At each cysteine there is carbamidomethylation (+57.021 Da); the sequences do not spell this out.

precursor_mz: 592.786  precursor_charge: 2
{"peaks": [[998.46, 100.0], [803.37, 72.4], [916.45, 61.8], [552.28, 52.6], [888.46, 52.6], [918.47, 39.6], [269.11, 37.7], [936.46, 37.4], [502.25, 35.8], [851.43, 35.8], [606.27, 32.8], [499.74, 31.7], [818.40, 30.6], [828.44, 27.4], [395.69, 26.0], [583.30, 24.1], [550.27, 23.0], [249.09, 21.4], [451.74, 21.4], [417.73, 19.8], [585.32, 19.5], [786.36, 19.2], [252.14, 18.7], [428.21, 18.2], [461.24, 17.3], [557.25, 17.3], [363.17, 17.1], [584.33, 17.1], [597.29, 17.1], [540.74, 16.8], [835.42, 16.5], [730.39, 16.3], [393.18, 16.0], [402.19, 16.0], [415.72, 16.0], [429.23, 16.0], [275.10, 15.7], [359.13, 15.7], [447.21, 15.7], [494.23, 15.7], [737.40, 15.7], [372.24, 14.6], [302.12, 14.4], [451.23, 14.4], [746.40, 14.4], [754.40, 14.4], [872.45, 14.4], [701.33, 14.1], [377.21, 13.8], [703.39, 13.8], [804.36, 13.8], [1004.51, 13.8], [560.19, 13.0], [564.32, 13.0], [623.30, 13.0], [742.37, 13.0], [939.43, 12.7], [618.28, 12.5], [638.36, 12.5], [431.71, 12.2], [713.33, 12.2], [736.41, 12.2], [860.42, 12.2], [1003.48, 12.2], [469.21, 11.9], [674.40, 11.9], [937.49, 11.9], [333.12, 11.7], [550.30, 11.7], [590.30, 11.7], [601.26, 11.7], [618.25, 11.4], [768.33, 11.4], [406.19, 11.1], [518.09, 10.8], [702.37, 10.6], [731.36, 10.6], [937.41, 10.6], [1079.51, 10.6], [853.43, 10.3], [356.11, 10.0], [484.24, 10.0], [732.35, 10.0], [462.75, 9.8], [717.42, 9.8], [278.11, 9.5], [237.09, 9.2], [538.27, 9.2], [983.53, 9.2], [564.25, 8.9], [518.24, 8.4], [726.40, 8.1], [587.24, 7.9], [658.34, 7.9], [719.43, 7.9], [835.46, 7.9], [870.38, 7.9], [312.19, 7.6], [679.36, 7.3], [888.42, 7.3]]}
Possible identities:
1) SVM(+15.99)DRPTISY: secure, 99%
Elemental formula: C50H81N13O18S | Monoisotopic mass: 1183.5543 Da | Explained intensity: 28% | Source protein: Arginase (arcB, P0A2Y1) | Order not fixed by the main ion series: S1-V2, R5-T7
Peak annotations: {"269.11": "y2", "736.41": "y6", "851.43": "y7", "998.46": "y8", "499.74": "y8 2+", "803.37": "b7", "402.19": "b7 2+", "916.45": "b8", "1003.48": "b9", "502.25": "b9 2+", "1079.51": "y9-H2O", "786.36": "b7-NH3", "888.46": "a8", "518.24": "internal VM(+15.99)DR"}

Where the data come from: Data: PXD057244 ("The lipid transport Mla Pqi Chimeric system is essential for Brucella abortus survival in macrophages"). Sample from Brucella abortus. Proteolytic enzyme: trypsin. Recorded on timsTOF Pro.